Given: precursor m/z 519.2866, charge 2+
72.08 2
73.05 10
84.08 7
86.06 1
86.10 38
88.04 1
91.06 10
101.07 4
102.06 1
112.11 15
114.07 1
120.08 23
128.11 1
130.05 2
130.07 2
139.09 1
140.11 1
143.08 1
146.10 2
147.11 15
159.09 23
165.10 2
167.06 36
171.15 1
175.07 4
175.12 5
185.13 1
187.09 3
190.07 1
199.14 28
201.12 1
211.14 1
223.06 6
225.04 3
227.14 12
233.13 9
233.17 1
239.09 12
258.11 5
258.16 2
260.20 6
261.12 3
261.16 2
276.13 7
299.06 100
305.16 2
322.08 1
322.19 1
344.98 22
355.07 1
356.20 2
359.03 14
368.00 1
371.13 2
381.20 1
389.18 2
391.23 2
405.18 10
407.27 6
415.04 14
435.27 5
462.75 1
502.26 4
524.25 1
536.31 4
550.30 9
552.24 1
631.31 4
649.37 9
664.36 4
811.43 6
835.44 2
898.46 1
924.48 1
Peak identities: 147.11 [y_1 +K], 260.20 [y_2 +I], 407.27 [y_3 +F], 536.31 [y_4 +E], 924.48 [y_7 +M[Oxidation]QI], 462.75 [y_7^2], 261.12 [b_2 +LM[Oxidation]], 389.18 [b_3 +Q], 502.26 [b_4 +I], 631.31 [b_5 +E], 233.13 [a_2], 84.08 [imm K-17], 86.10 [imm L/I], 101.07 [imm Q], 102.06 [imm E], 120.08 [imm F]
Match: LM[Oxidation]QIEFIK
Assignment confidence: confident, 99%
Molecular formula: C48H80N10O13S
Theoretical neutral mass: 1036.5627 Da
Error: -3.9 ppm
Explained intensity: 23%
Cleavages seen: 7 of 7
From protein: E3 ubiquitin ligase TRAF3IP2 (TRAF3IP2, A0A8P0S9L0)
Position in protein: 478-485
Protein's organism: Canis lupus
Order taken from the database: none

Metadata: Source organism: Canis lupus familiaris. Recorded for this sample: strain: adipose-derived mesenchymal stem cells; material: secretome (conditioned culture medium); health: healthy donor; medium: serum-free DMEM low glucose, 48 h; extract: TCA/deoxycholate protein precipitation, trypsin digest. Protease for the digest: trypsin. Spectra were acquired on Q Exactive Plus.